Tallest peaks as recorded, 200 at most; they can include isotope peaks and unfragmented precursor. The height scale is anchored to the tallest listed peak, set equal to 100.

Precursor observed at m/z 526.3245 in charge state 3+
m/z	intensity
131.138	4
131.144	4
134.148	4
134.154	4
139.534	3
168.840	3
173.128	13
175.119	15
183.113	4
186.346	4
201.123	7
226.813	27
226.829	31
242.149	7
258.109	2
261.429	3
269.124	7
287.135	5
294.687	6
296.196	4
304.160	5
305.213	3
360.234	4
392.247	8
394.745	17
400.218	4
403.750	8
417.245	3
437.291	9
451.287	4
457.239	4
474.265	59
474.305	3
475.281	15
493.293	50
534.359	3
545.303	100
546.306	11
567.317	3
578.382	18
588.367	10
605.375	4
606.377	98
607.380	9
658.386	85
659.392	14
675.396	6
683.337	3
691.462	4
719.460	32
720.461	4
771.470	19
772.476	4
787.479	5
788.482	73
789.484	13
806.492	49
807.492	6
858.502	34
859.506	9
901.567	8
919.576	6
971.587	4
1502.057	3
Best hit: (tmtpro)-STLLSILAGLER
Match probability: 80%
Alternatives: (tmtpro)-STLLSLLAGLER, 20%
Leucine and isoleucine cannot be told apart here.
What each peak is, taking the likeliest candidate: 131.138 (reporter), 131.144 (reporter), 134.148 (reporter), 134.154 (reporter), 173.128 (internal LS-CO), 175.119 (y1+), 183.113 (internal LS-H2O), 201.123 (internal LS), 242.149 (internal LAG), 287.135 (y2-NH3+), 304.160 (y2+), 305.213 (whole tag), 392.247 (b1+), 400.218 (y3-NH3+), 417.245 (y3+), 457.239 (y4-NH3+), 474.265 (y4+), 475.281 (b2-H2O+), 493.293 (b2+), 545.303 (y5+), 546.306 (y5+ isotope), 578.382 (a3+), 588.367 (b3-H2O+), 606.377 (b3+), 607.380 (b3+ isotope), 658.386 (y6+), 659.392 (y6+ isotope), 691.462 (a4+), 719.460 (b4+), 720.461 (b4+ isotope), 771.470 (y7+), 772.476 (y7+ isotope), 788.482 (b5-H2O+), 789.484 (b5-H2O+ isotope), 806.492 (b5+), 807.492 (b5+ isotope), 858.502 (y8+), 859.506 (y8+ isotope), 901.567 (b6-H2O+), 919.576 (b6+), 971.587 (y9+)

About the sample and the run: Source species: Bdellovibrio bacteriovorus HD100. Experimental condition: strain: HD100 and K-12 MG1655; material: cell pellet; genotype: wild type; medium: Ca/HEPES buffer. The proteins were cleaved with trypsin. The instrument in this experiment was Orbitrap Fusion Lumos.